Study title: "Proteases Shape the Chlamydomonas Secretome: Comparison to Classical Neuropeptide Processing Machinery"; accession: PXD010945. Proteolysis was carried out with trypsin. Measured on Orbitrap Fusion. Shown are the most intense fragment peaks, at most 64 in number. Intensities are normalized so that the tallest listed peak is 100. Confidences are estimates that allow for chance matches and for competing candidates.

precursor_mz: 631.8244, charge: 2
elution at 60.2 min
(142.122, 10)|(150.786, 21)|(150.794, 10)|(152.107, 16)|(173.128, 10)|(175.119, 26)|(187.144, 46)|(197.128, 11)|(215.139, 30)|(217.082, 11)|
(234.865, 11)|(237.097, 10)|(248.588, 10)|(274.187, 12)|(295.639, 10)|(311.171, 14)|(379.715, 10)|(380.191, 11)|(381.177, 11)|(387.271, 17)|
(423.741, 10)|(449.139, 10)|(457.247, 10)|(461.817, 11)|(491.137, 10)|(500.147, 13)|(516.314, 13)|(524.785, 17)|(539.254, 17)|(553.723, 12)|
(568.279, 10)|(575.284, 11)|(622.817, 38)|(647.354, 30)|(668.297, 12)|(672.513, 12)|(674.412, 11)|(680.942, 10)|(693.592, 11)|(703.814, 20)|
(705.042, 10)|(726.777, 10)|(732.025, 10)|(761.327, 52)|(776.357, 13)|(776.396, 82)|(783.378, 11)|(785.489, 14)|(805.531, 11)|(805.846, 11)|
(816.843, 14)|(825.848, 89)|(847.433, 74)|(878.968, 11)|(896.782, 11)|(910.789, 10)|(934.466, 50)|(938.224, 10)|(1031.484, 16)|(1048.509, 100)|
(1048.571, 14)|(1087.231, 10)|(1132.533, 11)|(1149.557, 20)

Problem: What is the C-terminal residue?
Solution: Arginine, R.

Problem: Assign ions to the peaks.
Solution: 175.119 -> y1 +R; 274.187 -> y2 +V; 387.271 -> y3 +I; 516.314 -> y4 +E; 647.354 -> y5 +M; 776.396 -> y6 +E; 847.433 -> y7 +A; 934.466 -> y8 +S; 1048.509 -> y9 +N; 1149.557 -> y10 +T; 575.284 -> y10^2+; 215.139 -> b2 +LT; 380.191 -> y6-17^2+; 1031.484 -> y9-17; 1132.533 -> y10-17; 197.128 -> b2-18; 311.171 -> b3-18; 187.144 -> a2; 622.817 -> prec-18^2+

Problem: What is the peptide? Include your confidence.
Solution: LTNSAEMEIVR, probability 99%

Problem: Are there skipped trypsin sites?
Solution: None present.

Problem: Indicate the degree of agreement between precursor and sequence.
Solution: theoretical_mz=631.8241; error=+0.5 ppm.